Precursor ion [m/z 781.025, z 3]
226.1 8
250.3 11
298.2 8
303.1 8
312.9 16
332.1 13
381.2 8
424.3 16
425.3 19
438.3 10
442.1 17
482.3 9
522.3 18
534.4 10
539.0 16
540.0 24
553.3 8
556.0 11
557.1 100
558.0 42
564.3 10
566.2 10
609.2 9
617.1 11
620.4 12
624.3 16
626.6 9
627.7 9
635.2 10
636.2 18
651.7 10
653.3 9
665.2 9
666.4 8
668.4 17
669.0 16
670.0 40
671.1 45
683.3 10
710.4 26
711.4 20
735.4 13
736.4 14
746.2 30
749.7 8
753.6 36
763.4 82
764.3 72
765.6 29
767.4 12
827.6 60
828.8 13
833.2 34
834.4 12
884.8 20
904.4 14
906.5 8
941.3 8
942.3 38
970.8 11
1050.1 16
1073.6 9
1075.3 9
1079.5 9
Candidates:
- ENSEDIYAGIEWKADSADAEK (very likely)
Mods: none
Bonds covered: 7 of 20
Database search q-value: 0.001
Order taken from the database: E1-S3, D5-I6, G9-A14, S16-K21
Peak annotations:
b_2-H2O 226.1
a_3 303.1
b_4-H2O 442.1
y_6 620.4
y_18^3+ 671.1
y_13^2+ 710.4
y_7 735.4
y_14^2+ 746.2
y_15^2+ 827.6
y_17^2+ 941.3

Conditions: Sample from Escherichia coli. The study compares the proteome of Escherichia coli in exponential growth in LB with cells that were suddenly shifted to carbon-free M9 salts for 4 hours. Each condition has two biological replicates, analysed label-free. Sample details: material: cells. Digestion protease: trypsin. Fragmentation was carried out by CID, with LTQ Orbitrap Elite as the instrument. Fragment m/z values are accurate only to about 0.5.